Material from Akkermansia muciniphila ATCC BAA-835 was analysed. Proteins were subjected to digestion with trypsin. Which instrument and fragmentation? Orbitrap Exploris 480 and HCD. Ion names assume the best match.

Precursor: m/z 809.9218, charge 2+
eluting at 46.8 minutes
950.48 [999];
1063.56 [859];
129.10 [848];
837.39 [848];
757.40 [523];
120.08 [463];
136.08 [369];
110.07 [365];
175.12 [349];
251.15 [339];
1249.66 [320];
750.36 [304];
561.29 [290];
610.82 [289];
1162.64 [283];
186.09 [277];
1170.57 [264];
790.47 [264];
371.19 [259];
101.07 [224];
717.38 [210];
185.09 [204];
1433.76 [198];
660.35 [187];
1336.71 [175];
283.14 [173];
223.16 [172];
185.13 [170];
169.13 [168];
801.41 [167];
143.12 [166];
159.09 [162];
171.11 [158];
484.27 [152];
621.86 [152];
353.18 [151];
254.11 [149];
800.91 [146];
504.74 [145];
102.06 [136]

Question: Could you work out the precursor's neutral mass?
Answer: First m/z − 1.00728, then × 2: 1617.829 Da.

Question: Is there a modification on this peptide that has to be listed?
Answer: None.

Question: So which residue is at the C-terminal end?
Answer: Arginine (R).

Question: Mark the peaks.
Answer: 950.48: y8+ | 1063.56: y9+ | 837.39: y7+ | 175.12: y1+ | 1249.66: y11+ | 750.36: y6+ | 1162.64: y10+ | 186.09: b2+ | 371.19: int. PSSV | 717.38: y13++ | 185.09: int. PS | 1433.76: y13+ | 660.35: y12-NH3++ | 1336.71: y12+ | 283.14: b3+ | 801.41: precursor-NH3++ | 484.27: int. PSSVI | 800.91: precursor-H2O++ | 102.06: E immonium

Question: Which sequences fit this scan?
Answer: ANPSSVILSAEMMLR
Est. probability: 0.99

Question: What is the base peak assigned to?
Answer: The ion at m/z 950.48 is y8+, corresponding to the last 8 residues (LSAEMMLR), charge 1+.

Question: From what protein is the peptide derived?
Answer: Isocitrate dehydrogenase [NADP] (Amuc_1880, B2UN83), residues 349 to 363.

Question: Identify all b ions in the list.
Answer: b2 and b3.